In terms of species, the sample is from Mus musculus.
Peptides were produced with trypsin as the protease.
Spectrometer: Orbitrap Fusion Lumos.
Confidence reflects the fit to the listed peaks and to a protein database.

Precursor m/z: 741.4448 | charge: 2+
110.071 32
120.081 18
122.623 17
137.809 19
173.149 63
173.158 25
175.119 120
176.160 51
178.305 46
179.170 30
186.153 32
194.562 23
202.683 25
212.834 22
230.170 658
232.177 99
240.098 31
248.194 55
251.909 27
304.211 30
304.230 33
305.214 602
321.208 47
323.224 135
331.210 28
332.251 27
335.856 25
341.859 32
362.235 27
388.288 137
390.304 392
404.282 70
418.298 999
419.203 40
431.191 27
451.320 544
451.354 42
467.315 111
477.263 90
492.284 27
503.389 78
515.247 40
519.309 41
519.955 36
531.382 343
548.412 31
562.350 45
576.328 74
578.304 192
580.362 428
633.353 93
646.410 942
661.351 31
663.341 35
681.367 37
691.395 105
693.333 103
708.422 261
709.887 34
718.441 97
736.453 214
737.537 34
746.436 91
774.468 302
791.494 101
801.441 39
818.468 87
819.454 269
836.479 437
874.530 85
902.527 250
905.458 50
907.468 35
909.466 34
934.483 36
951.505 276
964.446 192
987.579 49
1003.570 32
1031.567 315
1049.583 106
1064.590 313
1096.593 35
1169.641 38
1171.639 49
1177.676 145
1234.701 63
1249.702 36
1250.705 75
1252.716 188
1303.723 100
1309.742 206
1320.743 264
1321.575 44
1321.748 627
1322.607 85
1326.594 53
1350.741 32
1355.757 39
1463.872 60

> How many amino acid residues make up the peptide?
7 residues in total.

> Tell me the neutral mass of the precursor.
First m/z − 1.00728, then × 2: 1480.875 Da.

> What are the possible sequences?
  (tmtpro)-LLDQQEK(tmtpro) | 0.99

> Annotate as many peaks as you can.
{"418.298": "b1", "646.410": "b3", "305.214": "whole tag", "451.320": "y1", "836.479": "y4", "580.362": "y2", "390.304": "a1", "531.382": "b2", "1031.567": "b6", "1064.590": "y6", "774.468": "b4", "951.505": "y5", "819.454": "y4-NH3", "708.422": "y3", "902.527": "b5", "691.395": "y3-NH3", "818.468": "y4-H2O", "874.530": "a5", "503.389": "a2", "562.350": "y2-H2O", "934.483": "y5-NH3", "1003.570": "a6"}

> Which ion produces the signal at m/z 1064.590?
What appears at m/z 1064.590 is y6, namely the last 6 residues (LDQQEK), charge 1+.

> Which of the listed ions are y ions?
y1, y2, y3, y4, y5 and y6.

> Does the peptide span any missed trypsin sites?
None were missed.